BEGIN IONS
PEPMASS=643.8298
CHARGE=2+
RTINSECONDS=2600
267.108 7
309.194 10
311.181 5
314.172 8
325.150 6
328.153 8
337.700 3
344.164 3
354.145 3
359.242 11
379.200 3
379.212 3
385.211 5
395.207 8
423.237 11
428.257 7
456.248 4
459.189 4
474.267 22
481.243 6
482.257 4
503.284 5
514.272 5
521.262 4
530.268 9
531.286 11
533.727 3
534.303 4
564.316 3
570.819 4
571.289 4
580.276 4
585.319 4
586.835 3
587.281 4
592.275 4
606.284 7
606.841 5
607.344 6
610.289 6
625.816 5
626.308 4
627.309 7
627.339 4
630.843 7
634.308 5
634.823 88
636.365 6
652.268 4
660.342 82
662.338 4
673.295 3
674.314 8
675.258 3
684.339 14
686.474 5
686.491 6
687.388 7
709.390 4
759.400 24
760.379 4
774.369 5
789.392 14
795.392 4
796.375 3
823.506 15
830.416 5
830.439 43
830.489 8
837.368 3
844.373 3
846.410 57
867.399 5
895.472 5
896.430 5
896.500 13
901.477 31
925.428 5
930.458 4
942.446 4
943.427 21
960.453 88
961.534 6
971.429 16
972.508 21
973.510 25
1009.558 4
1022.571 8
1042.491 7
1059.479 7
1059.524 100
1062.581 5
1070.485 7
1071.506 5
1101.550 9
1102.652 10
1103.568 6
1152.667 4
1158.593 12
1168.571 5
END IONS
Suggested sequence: QVVNGEWDIAR [firm, 99%]
Modifications: none
Chemical formula: C56H87N17O18
Mass error: +2.8 ppm
Matched intensity: 50%
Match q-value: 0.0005
Order not shown by the fragments: I9-R11
Assigned peaks: 1059.524 y9; 634.823 precursor-H2O^2+; 960.453 y8; 660.342 y5; 846.410 y7; 474.267 y4; 943.427 y8-NH3; 789.392 y6; 1158.593 y10; 359.242 y3; 423.237 b4-H2O; 309.194 b3-H2O; 530.268 y9^2+; 1042.491 y9-NH3; 627.309 b6; 481.243 b5-NH3; 610.289 b6-NH3; 942.446 y8-H2O; 521.262 y9-H2O^2+; 571.289 y10-NH3^2+

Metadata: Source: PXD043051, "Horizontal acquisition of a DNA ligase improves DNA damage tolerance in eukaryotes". Species: Adineta vaga. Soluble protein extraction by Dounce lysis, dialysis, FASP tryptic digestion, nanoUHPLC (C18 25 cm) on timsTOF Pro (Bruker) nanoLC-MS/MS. The sample: material: whole animal soluble protein extract. Cleavage enzyme: trypsin. Mass spectrometer used: timsTOF Pro.